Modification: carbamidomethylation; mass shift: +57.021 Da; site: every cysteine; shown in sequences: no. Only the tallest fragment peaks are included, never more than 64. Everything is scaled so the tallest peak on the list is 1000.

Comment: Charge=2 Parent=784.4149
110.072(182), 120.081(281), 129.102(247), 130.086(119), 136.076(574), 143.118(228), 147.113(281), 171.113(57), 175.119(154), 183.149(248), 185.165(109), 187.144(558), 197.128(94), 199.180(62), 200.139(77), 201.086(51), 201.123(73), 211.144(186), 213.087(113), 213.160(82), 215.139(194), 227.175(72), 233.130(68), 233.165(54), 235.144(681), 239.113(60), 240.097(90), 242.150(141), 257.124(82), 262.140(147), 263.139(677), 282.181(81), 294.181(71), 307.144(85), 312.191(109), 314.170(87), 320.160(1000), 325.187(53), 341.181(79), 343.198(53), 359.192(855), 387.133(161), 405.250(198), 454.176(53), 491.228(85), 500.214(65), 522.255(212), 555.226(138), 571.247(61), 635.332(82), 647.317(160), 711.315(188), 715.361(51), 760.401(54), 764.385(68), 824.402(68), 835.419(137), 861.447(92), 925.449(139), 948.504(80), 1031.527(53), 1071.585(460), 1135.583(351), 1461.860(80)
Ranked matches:
- YVGIPLTIGVTM[Oxidation]CK | 0.99
Modifications: oxidation on M12; Monoisotopic mass: 1566.8150 Da; Cleavages seen: 10 of 13; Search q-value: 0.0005; Precursor neutral mass: 1566.815 Da
Peak annotations: 147.11: y(1), 307.14: y(2), 454.18: y(3), 555.23: y(4), 711.32: y(6), 824.40: y(7), 925.45: y(8), 1135.58: y(10), 263.14: b(2), 320.16: b(3), 129.10: y(1)-H2O, 130.09: y(1)-NH3, 491.23: y(4)-CH4SO, 647.32: y(6)-CH4SO, 760.40: y(7)-CH4SO, 861.45: y(8)-CH4SO, 1071.59: y(10)-CH4SO, 235.14: a(2), 294.18: internal PLT-H2O, 312.19: internal PLT, 136.08: immonium Y

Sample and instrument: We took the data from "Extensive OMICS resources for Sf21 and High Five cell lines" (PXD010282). Organisms in this study: Spodoptera frugiperda and Trichoplusia ni. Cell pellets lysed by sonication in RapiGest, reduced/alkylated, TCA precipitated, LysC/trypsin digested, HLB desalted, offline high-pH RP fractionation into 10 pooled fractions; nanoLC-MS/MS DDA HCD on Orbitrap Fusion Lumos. Recorded for this sample: strain: Sf21; material: cells; extract: tryptic peptides, high pH reversed-phase prefractionated; method: MaxQuant Andromeda peak list, HCD FTMS. The digest was prepared with trypsin. Multiply charged fragments may be listed at their singly charged m/z, since the data were charge-deconvoluted.